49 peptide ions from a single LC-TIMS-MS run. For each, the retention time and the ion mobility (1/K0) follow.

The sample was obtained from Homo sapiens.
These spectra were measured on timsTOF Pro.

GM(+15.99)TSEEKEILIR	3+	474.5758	32.7	0.777
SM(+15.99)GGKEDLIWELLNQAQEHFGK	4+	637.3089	94.0	0.846
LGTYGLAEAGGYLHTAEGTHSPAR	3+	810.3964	53.2	1.040
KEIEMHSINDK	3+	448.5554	19.5	0.775
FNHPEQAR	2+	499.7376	5.7	0.823
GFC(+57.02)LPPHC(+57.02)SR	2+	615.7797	31.8	0.917
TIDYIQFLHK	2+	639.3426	61.1	0.959
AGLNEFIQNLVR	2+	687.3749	87.1	0.979
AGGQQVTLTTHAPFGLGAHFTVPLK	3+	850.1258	72.2	1.118
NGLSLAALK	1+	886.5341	50.1	1.142
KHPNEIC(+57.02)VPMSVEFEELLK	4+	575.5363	79.4	0.870
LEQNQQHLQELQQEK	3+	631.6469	28.8	0.870
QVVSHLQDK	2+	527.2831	13.6	0.866
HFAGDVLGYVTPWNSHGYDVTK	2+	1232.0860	71.4	1.331
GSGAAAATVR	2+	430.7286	4.9	0.778
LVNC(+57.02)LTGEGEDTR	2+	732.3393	36.1	1.000
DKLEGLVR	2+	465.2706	32.2	0.821
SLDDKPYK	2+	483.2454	16.0	0.821
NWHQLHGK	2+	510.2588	1.8	0.838
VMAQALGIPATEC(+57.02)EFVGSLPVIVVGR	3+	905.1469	103.2	1.135
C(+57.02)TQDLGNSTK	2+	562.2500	9.9	0.876
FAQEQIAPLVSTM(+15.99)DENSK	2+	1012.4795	55.7	1.166
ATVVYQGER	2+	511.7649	22.7	0.876
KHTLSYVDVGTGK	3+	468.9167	26.7	0.783
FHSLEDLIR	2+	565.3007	58.8	0.932
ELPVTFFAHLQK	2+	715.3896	70.1	1.051
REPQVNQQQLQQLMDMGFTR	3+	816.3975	75.4	0.955
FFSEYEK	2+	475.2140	35.5	0.833
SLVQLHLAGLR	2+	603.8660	57.7	0.945
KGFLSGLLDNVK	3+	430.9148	67.8	0.775
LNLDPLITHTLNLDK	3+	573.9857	79.3	0.834
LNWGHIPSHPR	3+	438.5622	33.0	0.766
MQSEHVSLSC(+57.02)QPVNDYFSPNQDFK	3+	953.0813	62.9	1.003
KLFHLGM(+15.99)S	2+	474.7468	31.2	0.814
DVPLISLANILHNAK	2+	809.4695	91.4	1.136
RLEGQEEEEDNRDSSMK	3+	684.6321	18.5	0.938
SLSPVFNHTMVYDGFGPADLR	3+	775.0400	77.7	0.940
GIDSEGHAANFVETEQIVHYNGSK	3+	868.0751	51.7	1.099
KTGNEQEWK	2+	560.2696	1.1	0.862
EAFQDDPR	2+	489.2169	23.4	0.841
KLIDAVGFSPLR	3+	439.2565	60.9	0.769
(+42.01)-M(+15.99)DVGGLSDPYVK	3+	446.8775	41.9	0.765
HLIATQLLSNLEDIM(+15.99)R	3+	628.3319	81.5	0.897
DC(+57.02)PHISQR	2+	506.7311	12.9	0.852
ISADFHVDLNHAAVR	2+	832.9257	49.9	1.096
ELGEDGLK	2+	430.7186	28.1	0.802
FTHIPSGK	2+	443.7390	18.4	0.821
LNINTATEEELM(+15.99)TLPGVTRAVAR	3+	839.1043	78.0	1.032
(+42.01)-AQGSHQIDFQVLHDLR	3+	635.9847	65.5	0.912